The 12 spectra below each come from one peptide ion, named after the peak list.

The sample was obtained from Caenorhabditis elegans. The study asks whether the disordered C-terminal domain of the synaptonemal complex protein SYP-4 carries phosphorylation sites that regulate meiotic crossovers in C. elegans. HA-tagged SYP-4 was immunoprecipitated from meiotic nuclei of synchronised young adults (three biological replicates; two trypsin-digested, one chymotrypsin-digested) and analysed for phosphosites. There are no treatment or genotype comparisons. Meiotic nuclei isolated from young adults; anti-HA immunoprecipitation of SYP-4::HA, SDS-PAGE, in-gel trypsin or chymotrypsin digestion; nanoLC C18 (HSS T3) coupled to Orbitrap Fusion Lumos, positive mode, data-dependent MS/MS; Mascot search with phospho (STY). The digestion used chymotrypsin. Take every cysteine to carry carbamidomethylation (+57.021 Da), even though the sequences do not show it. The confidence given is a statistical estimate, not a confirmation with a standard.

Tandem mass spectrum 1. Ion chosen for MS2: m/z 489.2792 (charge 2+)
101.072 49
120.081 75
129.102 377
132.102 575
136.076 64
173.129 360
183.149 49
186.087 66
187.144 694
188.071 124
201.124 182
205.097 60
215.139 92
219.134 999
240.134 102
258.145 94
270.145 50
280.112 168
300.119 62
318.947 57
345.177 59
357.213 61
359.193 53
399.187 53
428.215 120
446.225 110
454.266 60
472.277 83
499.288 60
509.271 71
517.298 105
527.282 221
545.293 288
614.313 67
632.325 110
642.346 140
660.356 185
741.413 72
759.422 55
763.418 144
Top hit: TIKETSVSL [high]
Explained peaks: {"219.134": "y2", "187.144": "a2", "132.102": "y1", "660.356": "b6", "201.124": "y2-H2O", "763.418": "y7", "642.346": "b6-H2O", "446.225": "int(KETS)", "240.134": "int(KE-H2O)", "258.145": "int(KE)", "215.139": "b2", "472.277": "b4", "741.413": "b7-H2O", "454.266": "b4-H2O", "759.422": "b7", "359.193": "int(KET)"}

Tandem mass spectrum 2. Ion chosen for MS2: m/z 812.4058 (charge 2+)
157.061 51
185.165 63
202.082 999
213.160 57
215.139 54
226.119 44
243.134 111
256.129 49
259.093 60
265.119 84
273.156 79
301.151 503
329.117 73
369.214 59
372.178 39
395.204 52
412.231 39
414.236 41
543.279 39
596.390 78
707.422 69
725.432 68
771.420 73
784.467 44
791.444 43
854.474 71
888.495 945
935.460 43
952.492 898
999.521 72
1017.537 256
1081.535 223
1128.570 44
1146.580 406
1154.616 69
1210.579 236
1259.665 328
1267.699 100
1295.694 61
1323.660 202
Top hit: SNVLEEPGTRVIM[+15.9949]Y [fairly high]
Explained peaks: {"202.082": "b2", "888.495": "y8-CH4SO", "952.492": "y8", "301.151": "b3", "1146.580": "y10-CH4SO", "1259.665": "y11-CH4SO", "1017.537": "y9-CH4SO", "1210.579": "y10", "1081.535": "y9", "1323.660": "y11", "243.134": "int(LE)", "1267.699": "a12", "265.119": "y2-CH4SO", "273.156": "a3", "329.117": "y2", "185.165": "int(VL-CO)", "1295.694": "b12", "259.093": "int(EE)", "213.160": "int(VL)", "215.139": "int(LE-CO)", "256.129": "int(PGT)", "791.444": "y7-CH4SO", "935.460": "y8-NH3", "414.236": "b4", "412.231": "int(PGTR)", "543.279": "b5", "372.178": "int(LEE)"}

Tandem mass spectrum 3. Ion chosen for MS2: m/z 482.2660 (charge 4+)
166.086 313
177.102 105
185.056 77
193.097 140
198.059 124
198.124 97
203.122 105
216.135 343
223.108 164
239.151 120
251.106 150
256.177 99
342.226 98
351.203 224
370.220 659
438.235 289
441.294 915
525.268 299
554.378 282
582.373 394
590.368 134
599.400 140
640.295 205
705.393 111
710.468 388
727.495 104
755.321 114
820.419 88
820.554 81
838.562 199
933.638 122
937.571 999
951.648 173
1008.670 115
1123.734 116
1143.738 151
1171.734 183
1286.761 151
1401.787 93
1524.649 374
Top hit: VRNVIKKIGYDDSSKGF [high]
Explained peaks: {"370.220": "b3", "582.373": "b5", "710.468": "b6", "216.135": "int(SK)", "166.086": "y1", "525.268": "y5", "438.235": "y4", "554.378": "a5", "351.203": "y3", "640.295": "y6", "838.562": "b7", "1171.734": "b10", "951.648": "b8", "223.108": "y2", "1286.761": "b11", "1143.738": "a10", "933.638": "b8-H2O", "239.151": "b2-NH3", "1008.670": "b9", "755.321": "y7", "177.102": "b3-NH3++", "256.177": "b2", "342.226": "a3", "198.124": "int(SK-H2O)", "1401.787": "b12", "820.554": "b7-H2O"}

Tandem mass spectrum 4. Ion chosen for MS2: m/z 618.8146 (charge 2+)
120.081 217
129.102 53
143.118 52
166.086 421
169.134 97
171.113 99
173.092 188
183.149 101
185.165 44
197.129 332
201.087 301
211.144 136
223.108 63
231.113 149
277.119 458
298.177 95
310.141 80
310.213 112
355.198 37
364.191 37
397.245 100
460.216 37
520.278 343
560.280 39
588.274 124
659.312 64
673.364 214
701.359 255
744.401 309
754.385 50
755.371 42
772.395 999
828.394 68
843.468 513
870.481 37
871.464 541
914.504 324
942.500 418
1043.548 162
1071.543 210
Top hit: SSREQLAVAEF [high]
Explained peaks: {"772.395": "b7", "871.464": "b8", "843.468": "a8", "277.119": "y2-H2O", "166.086": "y1", "942.500": "b9", "914.504": "a9", "744.401": "a7", "201.087": "int(AE)", "701.359": "b6", "120.081": "imm. F", "673.364": "a6", "1071.543": "b10", "173.092": "int(AE-CO)", "1043.548": "a10", "588.274": "b5", "171.113": "int(AV)", "143.118": "int(AV-CO)", "754.385": "b7-H2O", "755.371": "b7-NH3", "560.280": "a5", "460.216": "b4"}

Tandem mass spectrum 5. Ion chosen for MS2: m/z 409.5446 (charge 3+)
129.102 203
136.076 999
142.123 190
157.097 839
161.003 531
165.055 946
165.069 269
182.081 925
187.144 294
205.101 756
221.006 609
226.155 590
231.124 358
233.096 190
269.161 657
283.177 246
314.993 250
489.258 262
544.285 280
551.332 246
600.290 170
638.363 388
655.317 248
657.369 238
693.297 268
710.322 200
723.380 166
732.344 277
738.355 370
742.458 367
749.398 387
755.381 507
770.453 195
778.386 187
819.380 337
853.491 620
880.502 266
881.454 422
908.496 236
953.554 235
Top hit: ITMDQSGPKHL [fairly high]
Explained peaks: {"269.161": "y2", "881.454": "y8", "638.363": "y6", "749.398": "y7-NH3", "187.144": "a2", "551.332": "y5"}

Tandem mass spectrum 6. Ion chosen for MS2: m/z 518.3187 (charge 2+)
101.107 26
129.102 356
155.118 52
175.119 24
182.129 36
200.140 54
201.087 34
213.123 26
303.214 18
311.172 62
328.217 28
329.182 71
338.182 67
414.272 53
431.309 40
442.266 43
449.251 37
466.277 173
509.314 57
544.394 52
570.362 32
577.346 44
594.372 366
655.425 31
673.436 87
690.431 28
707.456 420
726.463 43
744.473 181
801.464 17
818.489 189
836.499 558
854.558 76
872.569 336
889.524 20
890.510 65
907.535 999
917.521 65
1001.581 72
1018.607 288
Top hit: KAEIKKRY [high]
Explained peaks: {"907.535": "y7", "836.499": "y6", "707.456": "y5", "594.372": "y4", "818.489": "y6-H2O", "466.277": "y3", "854.558": "b7", "329.182": "b3", "338.182": "y2", "890.510": "y7-NH3", "311.172": "b3-H2O", "509.314": "precursor-H2O++", "200.140": "b2", "414.272": "a4", "577.346": "y4-NH3", "442.266": "b4", "449.251": "y3-NH3", "182.129": "b2-H2O", "201.087": "int(AE)", "570.362": "b5", "690.431": "y5-NH3", "213.123": "b4-NH3++", "101.107": "a1", "889.524": "y7-H2O"}

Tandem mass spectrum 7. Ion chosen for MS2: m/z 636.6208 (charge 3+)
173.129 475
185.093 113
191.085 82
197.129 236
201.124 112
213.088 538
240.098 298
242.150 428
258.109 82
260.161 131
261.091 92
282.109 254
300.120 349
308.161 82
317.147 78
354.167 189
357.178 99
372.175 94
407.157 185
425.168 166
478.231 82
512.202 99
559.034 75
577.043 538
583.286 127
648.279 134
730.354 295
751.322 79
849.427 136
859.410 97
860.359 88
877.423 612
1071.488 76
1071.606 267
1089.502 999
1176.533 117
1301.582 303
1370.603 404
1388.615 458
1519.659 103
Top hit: TKESHFFPDPDSMEQL [high]
Explained peaks: {"1089.502": "b9", "877.423": "b7", "213.088": "int(PD)", "1388.615": "b12", "242.150": "y2-H2O", "1370.603": "b12-H2O", "300.120": "int(PDS)", "1301.582": "b11", "240.098": "int(EQ-H2O)", "730.354": "b6", "282.109": "int(PDS-H2O)", "425.168": "int(PDPD)", "849.427": "a7", "260.161": "y2", "583.286": "b5", "185.093": "int(PD-CO)", "1519.659": "b13", "512.202": "int(PDPDS)", "859.410": "b7-H2O", "372.175": "y3-NH3", "261.091": "int(ME)", "258.109": "int(EQ)", "751.322": "b13-H2O++", "1071.488": "b9-H2O"}

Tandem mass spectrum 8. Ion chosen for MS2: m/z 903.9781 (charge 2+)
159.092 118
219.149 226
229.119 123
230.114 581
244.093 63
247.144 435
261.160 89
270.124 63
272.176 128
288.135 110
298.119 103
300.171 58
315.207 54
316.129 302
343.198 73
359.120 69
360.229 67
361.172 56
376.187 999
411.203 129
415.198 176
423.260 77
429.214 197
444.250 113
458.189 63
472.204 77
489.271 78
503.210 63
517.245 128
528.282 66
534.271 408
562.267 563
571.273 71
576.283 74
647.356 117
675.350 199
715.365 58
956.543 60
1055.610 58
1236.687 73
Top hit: LDDQVVTGSQEIVKLY [fairly high]
Explained peaks: {"229.119": "b2", "423.260": "y3", "472.204": "b4", "1236.687": "y11", "571.273": "b5"}

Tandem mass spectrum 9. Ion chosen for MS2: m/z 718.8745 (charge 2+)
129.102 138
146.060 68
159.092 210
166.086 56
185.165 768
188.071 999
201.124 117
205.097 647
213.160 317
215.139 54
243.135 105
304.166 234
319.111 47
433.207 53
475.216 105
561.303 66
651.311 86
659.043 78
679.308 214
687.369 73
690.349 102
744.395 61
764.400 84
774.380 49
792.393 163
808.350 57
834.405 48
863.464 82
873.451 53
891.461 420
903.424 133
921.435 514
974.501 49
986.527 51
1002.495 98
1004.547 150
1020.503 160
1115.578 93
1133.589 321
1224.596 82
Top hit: LVSGSKDGFIEVW [high]
Explained peaks: {"185.165": "a2", "205.097": "y1", "891.461": "b9", "1133.589": "b11", "213.160": "b2", "304.166": "y2", "159.092": "imm. W", "1004.547": "b10", "243.135": "int(IE)", "1115.578": "b11-H2O", "863.464": "a9", "1224.596": "y11", "687.369": "b7", "744.395": "b8", "215.139": "int(IE-CO)", "433.207": "y3", "873.451": "b9-H2O", "986.527": "b10-H2O"}

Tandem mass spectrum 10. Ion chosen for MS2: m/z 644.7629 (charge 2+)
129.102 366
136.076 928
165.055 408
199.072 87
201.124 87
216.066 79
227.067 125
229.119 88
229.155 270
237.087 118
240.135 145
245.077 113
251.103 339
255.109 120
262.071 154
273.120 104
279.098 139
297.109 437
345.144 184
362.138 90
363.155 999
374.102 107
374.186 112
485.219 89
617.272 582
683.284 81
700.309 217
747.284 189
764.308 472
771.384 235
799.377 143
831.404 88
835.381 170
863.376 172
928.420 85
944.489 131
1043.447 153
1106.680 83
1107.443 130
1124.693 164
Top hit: KNMQDM[+15.9949]VEDY [high]
Explained peaks: {"136.076": "imm. Y", "617.272": "b5", "764.308": "b6", "297.109": "y2", "700.309": "b6-CH4SO", "747.284": "b6-NH3", "863.376": "b7", "835.381": "a7", "1043.447": "b9-CH4SO", "799.377": "b7-CH4SO", "279.098": "y2-H2O", "1107.443": "b9", "374.186": "b3", "362.138": "int(DM[+15.9949]V)", "485.219": "b4-NH3", "928.420": "b8-CH4SO"}

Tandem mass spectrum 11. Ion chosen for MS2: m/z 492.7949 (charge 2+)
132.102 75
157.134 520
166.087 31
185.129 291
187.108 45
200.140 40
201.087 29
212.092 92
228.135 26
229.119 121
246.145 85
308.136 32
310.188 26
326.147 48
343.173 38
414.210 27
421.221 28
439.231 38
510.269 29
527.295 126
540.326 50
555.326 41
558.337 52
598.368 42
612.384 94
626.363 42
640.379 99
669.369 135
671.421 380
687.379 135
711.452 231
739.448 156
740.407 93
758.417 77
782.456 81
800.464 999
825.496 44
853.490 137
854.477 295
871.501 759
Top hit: LAEGRLVNL [high]
Explained peaks: {"800.464": "y7", "871.501": "y8", "157.134": "a2", "671.421": "y6", "854.477": "y8-NH3", "185.129": "b2", "711.452": "a7", "739.448": "b7", "853.490": "b8", "527.295": "b5", "229.119": "y2-NH3", "640.379": "b6", "612.384": "a6", "246.145": "y2", "782.456": "y7-H2O", "132.102": "y1", "825.496": "a8", "343.173": "int(EGR)", "201.087": "int(AE)", "510.269": "b5-NH3", "414.210": "int(AEGR)", "228.135": "y2-H2O"}

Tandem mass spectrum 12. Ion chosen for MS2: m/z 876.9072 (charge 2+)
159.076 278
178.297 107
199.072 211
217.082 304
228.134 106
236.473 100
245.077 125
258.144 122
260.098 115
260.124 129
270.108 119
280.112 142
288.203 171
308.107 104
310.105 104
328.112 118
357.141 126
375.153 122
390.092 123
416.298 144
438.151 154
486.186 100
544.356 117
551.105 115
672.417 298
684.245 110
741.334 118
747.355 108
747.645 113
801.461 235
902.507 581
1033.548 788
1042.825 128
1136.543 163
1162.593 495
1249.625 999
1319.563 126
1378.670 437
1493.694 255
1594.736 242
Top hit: SATDESEMTEQQKRL [high]
Explained peaks: {"1249.625": "y10", "1033.548": "y8", "902.507": "y7", "1162.593": "y9", "1378.670": "y11", "217.082": "int(TD)", "672.417": "y5", "159.076": "b2", "1493.694": "y12", "1594.736": "y13", "801.461": "y6", "199.072": "int(TD-H2O)", "288.203": "y2", "416.298": "y3", "260.124": "b3", "357.141": "b4-H2O", "245.077": "int(DE)", "375.153": "b4", "544.356": "y4", "747.355": "y12++", "486.186": "b5-H2O"}